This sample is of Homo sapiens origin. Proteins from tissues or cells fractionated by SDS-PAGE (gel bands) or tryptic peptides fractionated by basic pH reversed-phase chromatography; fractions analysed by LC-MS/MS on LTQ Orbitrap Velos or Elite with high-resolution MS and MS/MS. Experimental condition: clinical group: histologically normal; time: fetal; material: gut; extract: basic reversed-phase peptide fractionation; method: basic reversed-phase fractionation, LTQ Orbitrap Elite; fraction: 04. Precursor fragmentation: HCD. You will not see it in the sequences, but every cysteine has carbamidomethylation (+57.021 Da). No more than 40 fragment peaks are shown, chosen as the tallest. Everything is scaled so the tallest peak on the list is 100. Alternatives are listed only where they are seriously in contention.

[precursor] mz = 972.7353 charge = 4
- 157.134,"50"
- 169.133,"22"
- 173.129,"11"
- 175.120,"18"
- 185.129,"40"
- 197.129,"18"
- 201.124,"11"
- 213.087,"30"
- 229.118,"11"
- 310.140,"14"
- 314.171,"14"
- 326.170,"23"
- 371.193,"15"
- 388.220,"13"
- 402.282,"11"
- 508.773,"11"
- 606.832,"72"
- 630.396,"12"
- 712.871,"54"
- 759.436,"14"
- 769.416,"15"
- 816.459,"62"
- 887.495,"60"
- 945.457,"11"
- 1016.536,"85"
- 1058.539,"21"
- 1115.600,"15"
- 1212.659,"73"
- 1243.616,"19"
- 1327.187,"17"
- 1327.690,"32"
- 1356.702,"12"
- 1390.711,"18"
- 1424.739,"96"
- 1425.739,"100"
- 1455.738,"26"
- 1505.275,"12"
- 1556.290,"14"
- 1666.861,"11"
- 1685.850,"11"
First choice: ALEGCTFTVEGAGLTEEQKTVEIPDPVEAGEEVKVR
Conf.: 0.90
Molecular formula: C167H271N43O61S
Calculated mass: 3886.9146 Da
Error: -0.7 ppm
Share of listed intensity explained: 87%
Bond coverage: 17 of 35
Precursor neutral mass: 3886.912 Da
Assignments:
- 157.134,"50" = a2
- 169.133,"22" = int PV-CO
- 173.129,"11" = int TV-CO
- 175.120,"18" = y1
- 185.129,"40" = b2
- 197.129,"18" = int PV
- 201.124,"11" = int TV
- 213.087,"30" = int PD
- 229.118,"11" = int VE
- 310.140,"14" = int PDP
- 314.171,"14" = b3
- 326.170,"23" = int IPD
- 371.193,"15" = b4
- 388.220,"13" = n/a
- 402.282,"11" = y3
- 508.773,"11" = y9++
- 606.832,"72" = y11++
- 630.396,"12" = y5
- 712.871,"54" = y13++
- 759.436,"14" = y6
- 769.416,"15" = y14++
- 816.459,"62" = y7
- 887.495,"60" = y8
- 945.457,"11" = n/a
- 1016.536,"85" = y9
- 1058.539,"21" = n/a
- 1115.600,"15" = y10
- 1212.659,"73" = y11
- 1243.616,"19" = n/a
- 1327.187,"17" = n/a
- 1327.690,"32" = y12
- 1356.702,"12" = n/a
- 1390.711,"18" = y26++
- 1424.739,"96" = y13
- 1425.739,"100" = y13 isotope
- 1455.738,"26" = n/a
- 1505.275,"12" = n/a
- 1556.290,"14" = n/a
- 1666.861,"11" = y15
- 1685.850,"11" = n/a